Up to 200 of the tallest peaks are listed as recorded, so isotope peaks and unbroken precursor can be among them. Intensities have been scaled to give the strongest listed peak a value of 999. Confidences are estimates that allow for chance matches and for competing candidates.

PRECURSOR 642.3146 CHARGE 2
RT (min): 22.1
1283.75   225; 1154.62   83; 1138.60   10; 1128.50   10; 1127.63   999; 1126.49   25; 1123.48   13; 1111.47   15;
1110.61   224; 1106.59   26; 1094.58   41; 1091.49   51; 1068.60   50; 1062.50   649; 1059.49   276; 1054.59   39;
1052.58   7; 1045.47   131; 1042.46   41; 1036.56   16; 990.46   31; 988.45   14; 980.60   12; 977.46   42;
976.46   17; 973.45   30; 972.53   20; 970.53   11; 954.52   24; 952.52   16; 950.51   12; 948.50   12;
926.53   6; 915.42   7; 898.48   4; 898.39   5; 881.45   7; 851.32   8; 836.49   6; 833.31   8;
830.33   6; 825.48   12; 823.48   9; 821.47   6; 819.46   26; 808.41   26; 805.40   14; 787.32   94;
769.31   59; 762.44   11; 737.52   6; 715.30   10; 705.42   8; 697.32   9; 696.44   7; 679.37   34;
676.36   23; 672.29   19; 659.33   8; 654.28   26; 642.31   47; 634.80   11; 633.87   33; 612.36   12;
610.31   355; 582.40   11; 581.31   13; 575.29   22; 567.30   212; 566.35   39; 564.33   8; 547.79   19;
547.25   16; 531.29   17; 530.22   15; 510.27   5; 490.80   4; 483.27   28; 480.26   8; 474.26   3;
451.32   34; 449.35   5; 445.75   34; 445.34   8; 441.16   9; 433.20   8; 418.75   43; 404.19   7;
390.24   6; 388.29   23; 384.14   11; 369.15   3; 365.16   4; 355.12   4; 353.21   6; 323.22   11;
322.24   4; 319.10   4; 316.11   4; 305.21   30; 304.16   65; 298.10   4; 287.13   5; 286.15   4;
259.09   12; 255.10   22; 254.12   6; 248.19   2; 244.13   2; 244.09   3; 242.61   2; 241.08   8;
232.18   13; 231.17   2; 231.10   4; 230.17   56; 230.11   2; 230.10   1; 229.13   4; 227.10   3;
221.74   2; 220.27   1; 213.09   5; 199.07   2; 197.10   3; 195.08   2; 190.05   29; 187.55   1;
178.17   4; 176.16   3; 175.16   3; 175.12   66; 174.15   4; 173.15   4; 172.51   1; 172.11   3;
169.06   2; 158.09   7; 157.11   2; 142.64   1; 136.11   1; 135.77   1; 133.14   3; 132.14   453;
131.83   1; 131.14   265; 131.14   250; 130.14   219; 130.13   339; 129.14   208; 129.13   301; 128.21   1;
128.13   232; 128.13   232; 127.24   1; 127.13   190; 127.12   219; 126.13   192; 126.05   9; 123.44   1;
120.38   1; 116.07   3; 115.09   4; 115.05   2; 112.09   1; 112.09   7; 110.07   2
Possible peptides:
#1 (ac)-M(ox)EEGGRDK(tmtpro) 0.90
Modified residues: acetylation on the N-terminus, oxidation on M1 and a TMTpro tag on K8 | Monoisotopic mass: 1282.6148 Da | Precursor mass error: -0.1 ppm | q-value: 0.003 | Source protein: 26S proteasome non-ATPase regulatory subunit 2 (Psmd2, Q8VDM4) | Residues: 1-8 | Taxon: Mus musculus | Measured neutral mass: 1282.615 Da | Order taken from the database: G5-R6
Peak identities: imm. R-NH3 = 112.09, tag reporter = 126.13, tag reporter = 127.12, tag reporter = 127.13, tag reporter = 128.13, tag reporter = 128.13, tag reporter = 129.13, tag reporter = 129.14, tag reporter = 130.13, tag reporter = 130.14, tag reporter = 131.14, tag reporter = 131.14, tag reporter = 132.14, tag reporter = 133.14, b1 = 190.05, b2-CH4SO = 255.10, tag ion = 305.21, b2 = 319.10, b3-CH4SO = 384.14, y4++ = 390.24, y5++ = 418.75, b4-CH4SO = 441.16, y1 = 451.32, y6-H2O++ = 474.26, y6++ = 483.27, y7++ = 547.79, y2 = 566.35, prec-CH4SO++ = 610.31, prec++ = 642.31, b6-CH4SO = 654.28, y3-NH3 = 705.42, y4-NH3 = 762.44, b7-CH4SO = 769.31, y5-NH3 = 819.46, b7 = 833.31, y5 = 836.49, y6-NH3 = 948.50, y7 = 1094.58

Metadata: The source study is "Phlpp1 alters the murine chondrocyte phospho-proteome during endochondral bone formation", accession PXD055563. In terms of species, the sample is from Mus musculus. Experimental condition: material: chondrocytes; extract: total protein (unenriched); fraction: 03. Protein digestion was performed with trypsin. The instrument was Orbitrap Fusion Lumos.